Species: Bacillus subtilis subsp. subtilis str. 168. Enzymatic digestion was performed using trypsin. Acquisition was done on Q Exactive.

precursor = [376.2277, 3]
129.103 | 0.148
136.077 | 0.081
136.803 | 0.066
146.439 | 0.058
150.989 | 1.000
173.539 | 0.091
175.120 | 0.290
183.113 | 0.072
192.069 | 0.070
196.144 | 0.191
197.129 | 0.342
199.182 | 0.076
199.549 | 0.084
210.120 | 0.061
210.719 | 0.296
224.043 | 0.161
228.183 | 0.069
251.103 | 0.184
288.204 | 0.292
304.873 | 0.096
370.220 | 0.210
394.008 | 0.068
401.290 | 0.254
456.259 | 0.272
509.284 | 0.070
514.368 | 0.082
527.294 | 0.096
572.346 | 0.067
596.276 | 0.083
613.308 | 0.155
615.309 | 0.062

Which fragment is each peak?
y1+ +R	175.12
y2+ +I	288.20
y3+ +I	401.29
y4+ +L	514.37
b3+ +RVN	370.22
b5+ +QD	613.31
b5-NH3+	596.28
a2+	228.18

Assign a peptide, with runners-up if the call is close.
RVNQDLIIR - confident

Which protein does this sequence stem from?
L-asparaginase 1 (ansA, P26900), residues 281 to 289.

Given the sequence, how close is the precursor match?
The mass error is -0.5 ppm, as the calculated m/z is 376.2279.

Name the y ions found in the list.
y1, y2, y3 and y4.